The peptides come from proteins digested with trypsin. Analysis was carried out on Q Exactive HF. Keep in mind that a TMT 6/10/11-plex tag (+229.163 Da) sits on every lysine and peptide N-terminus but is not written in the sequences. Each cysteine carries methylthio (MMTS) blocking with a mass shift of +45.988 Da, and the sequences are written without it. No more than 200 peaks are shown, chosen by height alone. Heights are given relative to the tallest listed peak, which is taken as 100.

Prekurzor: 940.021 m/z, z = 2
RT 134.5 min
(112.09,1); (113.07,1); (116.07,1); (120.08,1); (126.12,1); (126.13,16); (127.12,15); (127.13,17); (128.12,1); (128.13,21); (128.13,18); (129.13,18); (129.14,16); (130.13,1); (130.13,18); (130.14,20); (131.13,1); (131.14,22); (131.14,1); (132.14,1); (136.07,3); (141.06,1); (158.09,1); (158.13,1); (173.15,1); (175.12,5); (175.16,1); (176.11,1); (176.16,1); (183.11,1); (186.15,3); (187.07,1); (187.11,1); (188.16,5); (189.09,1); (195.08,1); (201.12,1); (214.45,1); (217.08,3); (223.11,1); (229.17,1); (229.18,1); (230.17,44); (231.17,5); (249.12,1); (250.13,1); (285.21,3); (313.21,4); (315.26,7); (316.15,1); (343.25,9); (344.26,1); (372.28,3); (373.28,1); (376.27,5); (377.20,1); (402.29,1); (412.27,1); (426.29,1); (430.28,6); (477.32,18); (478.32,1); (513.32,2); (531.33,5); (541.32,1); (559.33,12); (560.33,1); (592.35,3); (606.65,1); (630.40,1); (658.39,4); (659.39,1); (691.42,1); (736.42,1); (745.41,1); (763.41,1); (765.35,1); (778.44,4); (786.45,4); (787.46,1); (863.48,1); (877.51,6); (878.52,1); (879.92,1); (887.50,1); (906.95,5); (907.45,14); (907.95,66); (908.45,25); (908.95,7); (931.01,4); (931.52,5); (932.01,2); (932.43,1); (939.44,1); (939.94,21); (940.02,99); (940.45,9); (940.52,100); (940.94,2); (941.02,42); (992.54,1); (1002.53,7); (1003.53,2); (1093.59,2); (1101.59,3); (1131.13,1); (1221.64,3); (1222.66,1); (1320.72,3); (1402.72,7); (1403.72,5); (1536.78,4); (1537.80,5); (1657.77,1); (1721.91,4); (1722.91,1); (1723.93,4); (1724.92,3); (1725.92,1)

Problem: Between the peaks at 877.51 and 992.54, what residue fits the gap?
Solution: Here the gap is 115.03, a match for aspartate (D) with its residue mass of 115.03.

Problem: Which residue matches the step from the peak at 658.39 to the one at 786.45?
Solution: Gap 128.06: glutamine (Q), residue mass 128.06.

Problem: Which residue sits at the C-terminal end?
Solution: K, that is, lysine.

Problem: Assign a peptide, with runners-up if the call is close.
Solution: ISEVQTDVSVDTK [high]

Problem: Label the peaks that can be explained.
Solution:
mz,ion
940.52,precursor 2+ M+1
940.02,precursor 2+
230.17,whole tag
941.02,precursor 2+ M+2
131.14,tag reporter
128.13,tag reporter
130.14,tag reporter
128.13,tag reporter
130.13,tag reporter
129.13,tag reporter
477.32,y2
127.13,tag reporter
126.13,tag reporter
129.14,tag reporter
127.12,tag reporter
559.33,b3
343.25,b1
315.26,a1
1002.53,b7
1402.72,b11
430.28,b2
877.51,y6
231.17,whole tag M+1
931.52,precursor-H2O 2+ M+1
1537.80,y12 M+1
1403.72,b11 M+1
531.33,a3
376.27,y1
658.39,b4
931.01,precursor-H2O 2+
778.44,y5
1536.78,y12
786.45,b5
592.35,y3
1221.64,y9
1101.59,b8
1320.72,y10
932.01,precursor-H2O 2+ M+2
1093.59,y8
1003.53,b7 M+1
887.50,b6
992.54,y7
1222.66,y9 M+1
878.52,y6 M+1
560.33,b3 M+1
131.13,tag reporter
659.39,b4 M+1
131.14,tag reporter
128.12,tag reporter
126.12,tag reporter
691.42,y4
402.29,a2
541.32,b3-H2O
130.13,tag reporter
478.32,y2 M+1
787.46,b5 M+1
630.40,a4
412.27,b2-H2O
316.15,int SEV
344.26,b1 M+1
132.14,tag reporter M+1

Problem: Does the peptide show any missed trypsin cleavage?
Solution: No missed cleavages.

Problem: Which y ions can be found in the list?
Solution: y1, y2, y3, y4, y5, y6, y7, y8, y9, y10 and y12.

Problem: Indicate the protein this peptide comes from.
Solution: Twinfilin-1 (Twf1, Q5RJR2, Rattus norvegicus), residues 159 to 171.

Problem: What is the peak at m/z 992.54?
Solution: m/z 992.54 corresponds to y7, i.e. the last 7 residues (DVSVDTK), charge 1+.